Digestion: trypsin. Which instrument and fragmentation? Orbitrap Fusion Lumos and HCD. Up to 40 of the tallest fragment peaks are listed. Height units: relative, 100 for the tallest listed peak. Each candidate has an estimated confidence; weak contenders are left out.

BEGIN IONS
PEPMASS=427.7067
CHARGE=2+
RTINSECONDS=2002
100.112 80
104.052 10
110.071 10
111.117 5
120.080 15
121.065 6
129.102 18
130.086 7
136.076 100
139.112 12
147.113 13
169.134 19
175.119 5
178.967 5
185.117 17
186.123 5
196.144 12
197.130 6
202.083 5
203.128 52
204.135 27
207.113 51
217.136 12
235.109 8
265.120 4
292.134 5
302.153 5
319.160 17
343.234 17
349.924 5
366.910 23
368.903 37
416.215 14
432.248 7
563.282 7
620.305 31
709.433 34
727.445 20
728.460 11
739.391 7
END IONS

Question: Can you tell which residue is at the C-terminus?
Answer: K, that is, lysine.

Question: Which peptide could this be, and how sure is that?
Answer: AYGMLDGK, probability 99%

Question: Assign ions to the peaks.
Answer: y1 at 147.113 | y2 at 204.135 | y3 at 319.160 | y4 at 432.248 | y5 at 563.282 | y6 at 620.305 | b2 at 235.109 | b3 at 292.134 | y1-H2O at 129.102 | y1-NH3 at 130.086 | y2-H2O at 186.123 | a2 at 207.113 | int GML at 302.153 | imm(M) at 104.052 | imm(Y) at 136.076

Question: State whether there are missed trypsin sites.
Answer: The peptide contains none.

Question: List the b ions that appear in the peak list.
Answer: b2 and b3.

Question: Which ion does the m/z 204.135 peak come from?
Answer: The ion y2 accounts for m/z 204.135: the last 2 residues (GK), charge 1+.

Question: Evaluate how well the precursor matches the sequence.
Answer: Theoretical m/z 427.7075; mass error -1.8 ppm.